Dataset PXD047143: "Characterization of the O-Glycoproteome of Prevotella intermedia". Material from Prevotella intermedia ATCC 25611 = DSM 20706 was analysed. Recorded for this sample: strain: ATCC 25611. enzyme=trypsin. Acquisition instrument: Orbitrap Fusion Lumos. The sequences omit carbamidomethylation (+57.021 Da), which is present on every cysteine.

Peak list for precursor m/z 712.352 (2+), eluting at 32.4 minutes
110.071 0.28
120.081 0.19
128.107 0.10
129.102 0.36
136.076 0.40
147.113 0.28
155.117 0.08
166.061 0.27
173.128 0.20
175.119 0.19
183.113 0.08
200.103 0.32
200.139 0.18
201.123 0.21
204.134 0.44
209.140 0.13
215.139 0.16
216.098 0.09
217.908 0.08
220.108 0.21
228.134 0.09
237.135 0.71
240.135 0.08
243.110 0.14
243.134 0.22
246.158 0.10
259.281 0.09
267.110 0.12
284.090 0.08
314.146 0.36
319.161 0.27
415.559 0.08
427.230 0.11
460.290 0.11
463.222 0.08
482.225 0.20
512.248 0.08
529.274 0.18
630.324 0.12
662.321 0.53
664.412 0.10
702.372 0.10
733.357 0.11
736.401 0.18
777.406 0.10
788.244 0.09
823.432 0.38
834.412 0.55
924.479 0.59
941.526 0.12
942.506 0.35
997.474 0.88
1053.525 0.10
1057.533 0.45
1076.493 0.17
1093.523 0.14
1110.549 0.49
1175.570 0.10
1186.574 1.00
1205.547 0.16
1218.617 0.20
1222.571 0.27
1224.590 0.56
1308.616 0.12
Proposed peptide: AQNIYGFTPEQR, probability 0.99
PTMs: none
Molecular formula: C63H94N18O20
Explained intensity: 26%
Bonds covered: 7 of 11
Residues whose order the peaks leave open: A1-Q2, G6-F7, P9-Q11
Peak annotations: 120.081 F immonium, 136.076 Y immonium, 175.119 y1, 200.103 b2, 314.146 b3, 427.230 b4, 512.248 y4-NH3, 529.274 y4, 630.324 y5, 834.412 y7, 997.474 y8, 1093.523 y9-NH3, 1110.549 y9